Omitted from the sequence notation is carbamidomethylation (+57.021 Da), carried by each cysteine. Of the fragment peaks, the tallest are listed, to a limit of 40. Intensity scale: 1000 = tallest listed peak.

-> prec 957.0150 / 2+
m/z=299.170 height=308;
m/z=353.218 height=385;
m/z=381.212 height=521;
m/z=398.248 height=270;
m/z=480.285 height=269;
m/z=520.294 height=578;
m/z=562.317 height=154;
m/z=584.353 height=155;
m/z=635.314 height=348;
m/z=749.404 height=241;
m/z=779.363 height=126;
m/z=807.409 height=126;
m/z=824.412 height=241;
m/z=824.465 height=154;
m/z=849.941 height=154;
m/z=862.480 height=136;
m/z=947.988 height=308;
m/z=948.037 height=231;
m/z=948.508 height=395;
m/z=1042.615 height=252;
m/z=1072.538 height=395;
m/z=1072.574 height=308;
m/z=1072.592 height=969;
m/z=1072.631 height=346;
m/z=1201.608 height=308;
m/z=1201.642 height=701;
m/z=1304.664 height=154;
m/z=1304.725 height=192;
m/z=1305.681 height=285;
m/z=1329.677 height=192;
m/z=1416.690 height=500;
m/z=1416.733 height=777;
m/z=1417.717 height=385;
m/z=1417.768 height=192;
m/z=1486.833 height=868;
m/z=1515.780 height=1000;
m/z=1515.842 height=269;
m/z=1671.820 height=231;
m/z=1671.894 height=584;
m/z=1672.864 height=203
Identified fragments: 520.294 is y4, 635.314 is y5, 1072.574 is y9, 1201.608 is y10, 1329.677 is y11, 1416.733 is y12, 1515.780 is y13, 1671.894 is y15, 299.170 is b3, 398.248 is b4, 749.404 is y13-H2O²⁺, 381.212 is b4-NH3, 480.285 is b5-NH3, 824.412 is b8-NH3, 947.988 is prec-H2O²⁺, 948.508 is prec-NH3²⁺
Hits:
1. QIGVVSQEPNLLDMTLR, 0.99
Mods: none
Calculated mass: 1912.0088 Da
Precursor error: +3.5 ppm
Bonds covered: 9 of 16
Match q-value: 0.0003
Protein match: Multidrug resistance protein 2 (D915_007347, A0A4E0RJS6)
Taxon: Fasciola hepatica
Precursor neutral mass: 1912.015 Da

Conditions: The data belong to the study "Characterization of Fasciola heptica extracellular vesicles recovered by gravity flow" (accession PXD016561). Species sampled: Fasciola hepatica. The study characterises the protein cargo of extracellular vesicles released in vitro by adult Fasciola hepatica and isolated by a gravity flow dialysis method, comparing it with vesicles from differential centrifugation, and tests their immunomodulatory effects on murine dendritic cells. The deposited data are a shotgun proteomics identification of the gravity-flow vesicles. Digested with trypsin.